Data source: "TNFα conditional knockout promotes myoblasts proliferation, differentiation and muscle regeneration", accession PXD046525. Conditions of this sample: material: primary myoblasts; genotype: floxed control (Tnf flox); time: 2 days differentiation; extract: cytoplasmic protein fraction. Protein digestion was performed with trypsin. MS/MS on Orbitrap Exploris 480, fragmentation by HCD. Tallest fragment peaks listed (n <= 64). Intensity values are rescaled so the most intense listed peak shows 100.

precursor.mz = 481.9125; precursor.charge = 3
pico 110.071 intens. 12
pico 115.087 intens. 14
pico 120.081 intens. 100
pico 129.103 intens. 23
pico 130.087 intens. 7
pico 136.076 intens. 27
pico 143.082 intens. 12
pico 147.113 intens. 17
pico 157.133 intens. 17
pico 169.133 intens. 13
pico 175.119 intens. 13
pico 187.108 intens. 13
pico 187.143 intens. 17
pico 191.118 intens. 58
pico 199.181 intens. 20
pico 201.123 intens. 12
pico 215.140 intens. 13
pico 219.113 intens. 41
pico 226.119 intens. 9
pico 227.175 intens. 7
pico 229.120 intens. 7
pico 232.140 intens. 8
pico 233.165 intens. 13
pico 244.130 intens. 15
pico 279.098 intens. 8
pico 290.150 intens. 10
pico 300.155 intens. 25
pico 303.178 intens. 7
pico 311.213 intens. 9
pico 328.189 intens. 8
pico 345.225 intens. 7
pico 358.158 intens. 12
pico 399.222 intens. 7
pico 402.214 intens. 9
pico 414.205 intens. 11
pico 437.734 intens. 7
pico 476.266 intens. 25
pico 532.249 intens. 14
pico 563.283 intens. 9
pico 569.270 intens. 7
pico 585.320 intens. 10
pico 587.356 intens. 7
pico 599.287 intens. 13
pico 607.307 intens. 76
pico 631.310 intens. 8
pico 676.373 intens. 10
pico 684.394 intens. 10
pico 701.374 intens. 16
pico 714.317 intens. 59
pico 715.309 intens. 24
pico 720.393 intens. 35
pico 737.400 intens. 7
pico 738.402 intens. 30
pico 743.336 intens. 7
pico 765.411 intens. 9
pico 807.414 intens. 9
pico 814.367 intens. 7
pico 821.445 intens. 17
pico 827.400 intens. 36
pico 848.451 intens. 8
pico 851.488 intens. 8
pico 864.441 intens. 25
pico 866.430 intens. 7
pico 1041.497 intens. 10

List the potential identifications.
AFALDVIN(deam)SAHER (0.99)

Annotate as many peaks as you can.
y1+ 175.119; y5+ 599.287; y6+ 714.317; y7+ 827.400; y7++ 414.205; y9+ 1041.497; b2+ 219.113; b3+ 290.150; a2+ 191.118; internal ALD 300.155; internal LDV 328.189; internal ALDV 399.222; immonium H 110.071; immonium F 120.081

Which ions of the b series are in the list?
b2 and b3.

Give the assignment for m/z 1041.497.
The peak at m/z 1041.497 is the ion y9+, which here means the last 9 residues (DVINSAHER), charge 1+.

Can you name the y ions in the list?
y1, y5, y6, y7 and y9.

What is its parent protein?
Inorganic pyrophosphatase 2, mitochondrial (Ppa2, Q91VM9), residues 257 to 269.